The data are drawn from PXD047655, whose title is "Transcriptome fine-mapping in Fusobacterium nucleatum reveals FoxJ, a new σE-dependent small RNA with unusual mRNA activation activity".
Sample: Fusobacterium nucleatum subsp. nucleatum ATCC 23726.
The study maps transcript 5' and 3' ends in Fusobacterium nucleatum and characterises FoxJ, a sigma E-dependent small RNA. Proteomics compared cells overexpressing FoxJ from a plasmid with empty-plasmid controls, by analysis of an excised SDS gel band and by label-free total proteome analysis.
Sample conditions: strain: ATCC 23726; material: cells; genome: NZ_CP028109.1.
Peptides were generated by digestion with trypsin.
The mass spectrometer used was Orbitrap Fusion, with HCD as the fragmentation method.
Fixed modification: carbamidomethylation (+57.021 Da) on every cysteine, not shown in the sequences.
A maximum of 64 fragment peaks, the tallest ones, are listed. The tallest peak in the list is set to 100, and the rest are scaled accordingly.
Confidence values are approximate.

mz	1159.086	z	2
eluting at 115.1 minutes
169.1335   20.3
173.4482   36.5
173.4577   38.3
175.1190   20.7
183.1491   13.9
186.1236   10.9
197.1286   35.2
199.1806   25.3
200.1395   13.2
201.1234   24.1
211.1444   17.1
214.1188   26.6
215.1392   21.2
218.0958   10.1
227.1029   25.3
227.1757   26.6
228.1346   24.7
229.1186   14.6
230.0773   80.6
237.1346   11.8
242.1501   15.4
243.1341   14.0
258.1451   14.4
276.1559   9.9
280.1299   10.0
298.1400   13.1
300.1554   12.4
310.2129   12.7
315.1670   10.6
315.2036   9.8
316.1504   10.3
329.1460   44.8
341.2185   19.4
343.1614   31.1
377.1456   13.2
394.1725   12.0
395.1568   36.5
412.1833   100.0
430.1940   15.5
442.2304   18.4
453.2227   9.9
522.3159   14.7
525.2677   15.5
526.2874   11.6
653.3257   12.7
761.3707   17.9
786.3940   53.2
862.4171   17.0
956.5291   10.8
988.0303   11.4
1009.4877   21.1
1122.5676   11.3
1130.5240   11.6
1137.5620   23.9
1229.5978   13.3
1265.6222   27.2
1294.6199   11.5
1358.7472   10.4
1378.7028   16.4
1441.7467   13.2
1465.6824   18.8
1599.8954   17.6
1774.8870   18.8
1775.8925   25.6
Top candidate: DNISIPVIGNGDIFTGEDALEK [99%]
Elemental formula: C101H161N25O37 | Calculated mass: 2316.1485 Da | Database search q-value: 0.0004 | Protein match: tRNA-dihydrouridine synthase (nifR, D5RBP9) | Species: Fusobacterium nucleatum | Neutral mass: 2316.157 Da
Interpreted peaks: 230.0773 b(2), 258.1451 y(2)-H2O, 276.1559 y(2), 300.1554 int. DAL, 310.2129 int. IPV, 315.1670 a(3), 343.1614 b(3), 412.1833 b(4)-H2O, 430.1940 b(4), 525.2677 b(5)-H2O, 761.3707 y(7), 862.4171 y(8), 1009.4877 y(9), 1122.5676 y(10), 1294.6199 y(12), 1465.6824 y(14), 1774.8870 y(17), 1775.8925 y(17) M+1